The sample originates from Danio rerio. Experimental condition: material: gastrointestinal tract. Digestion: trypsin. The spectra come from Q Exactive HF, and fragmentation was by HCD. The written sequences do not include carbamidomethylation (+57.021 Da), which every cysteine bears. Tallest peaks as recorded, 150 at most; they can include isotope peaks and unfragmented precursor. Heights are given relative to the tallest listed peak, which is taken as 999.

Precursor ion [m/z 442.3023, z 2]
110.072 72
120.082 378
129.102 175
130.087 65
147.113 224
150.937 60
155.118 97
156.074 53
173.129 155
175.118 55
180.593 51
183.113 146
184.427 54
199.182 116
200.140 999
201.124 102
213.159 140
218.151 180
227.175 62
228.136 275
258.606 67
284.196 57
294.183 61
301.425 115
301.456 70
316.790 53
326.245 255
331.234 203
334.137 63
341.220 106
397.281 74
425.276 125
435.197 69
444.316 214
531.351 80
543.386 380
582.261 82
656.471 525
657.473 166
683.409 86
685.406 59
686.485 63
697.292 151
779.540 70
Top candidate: NLLVLLAK - high, 99%
Molecular formula: C42H78N10O10
Mass error: -0.2 ppm
Matched intensity: 64%
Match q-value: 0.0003
Source protein: Ubiquitin-like modifier-activating enzyme ATG7 (atg7, A0AC58GRC3)
Taxon: Danio rerio
Stretches of unproven order: N1-L2
Interpreted peaks: 147.113 y1; 218.151 y2; 331.234 y3; 444.316 y4; 543.386 y5; 656.471 y6; 228.136 b2; 341.220 b3; 129.102 y1-H2O; 130.087 y1-NH3; 201.124 y2-NH3; 200.140 a2; 199.182 internal LL-CO; 213.159 internal LV; 227.175 internal LL; 326.245 internal LLV; 397.281 internal VLLA; 657.473 y6 iso1